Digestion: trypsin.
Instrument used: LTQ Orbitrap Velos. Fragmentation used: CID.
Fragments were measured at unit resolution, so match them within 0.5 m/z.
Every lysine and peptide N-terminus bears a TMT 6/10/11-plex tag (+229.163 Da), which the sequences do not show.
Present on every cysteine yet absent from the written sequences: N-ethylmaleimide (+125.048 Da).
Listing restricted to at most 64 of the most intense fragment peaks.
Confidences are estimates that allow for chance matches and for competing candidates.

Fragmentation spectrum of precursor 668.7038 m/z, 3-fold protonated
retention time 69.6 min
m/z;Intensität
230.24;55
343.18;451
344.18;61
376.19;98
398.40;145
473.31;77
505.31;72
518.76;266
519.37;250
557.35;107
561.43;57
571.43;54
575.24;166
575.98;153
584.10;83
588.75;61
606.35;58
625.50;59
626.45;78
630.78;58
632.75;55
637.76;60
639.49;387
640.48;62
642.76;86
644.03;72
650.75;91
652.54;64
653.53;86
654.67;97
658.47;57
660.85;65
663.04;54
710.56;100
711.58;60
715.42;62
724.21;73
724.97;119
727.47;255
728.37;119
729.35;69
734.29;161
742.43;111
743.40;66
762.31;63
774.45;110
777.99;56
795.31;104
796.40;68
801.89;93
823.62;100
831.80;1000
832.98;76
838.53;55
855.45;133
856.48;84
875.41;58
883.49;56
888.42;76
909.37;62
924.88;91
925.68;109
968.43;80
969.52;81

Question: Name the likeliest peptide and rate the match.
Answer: CSIHLQLQGLVDPAR
Reliability: 99%
Competing matches: nothing close

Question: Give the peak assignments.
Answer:
343.18  y3
398.40  b4++
518.76  b6++
557.35  y5
575.24  b7++
639.49  b8++
658.47  b3
727.47  y7
728.37  y7 iso1
795.31  b4
796.40  b4 iso1
831.80  b12++
855.45  y8
856.48  y8 iso1
968.43  y9

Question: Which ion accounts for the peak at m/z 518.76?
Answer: m/z 518.76 corresponds to b6++, i.e. the first 6 residues (CSIHLQ), charge 2+.

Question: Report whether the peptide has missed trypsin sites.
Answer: Zero missed sites.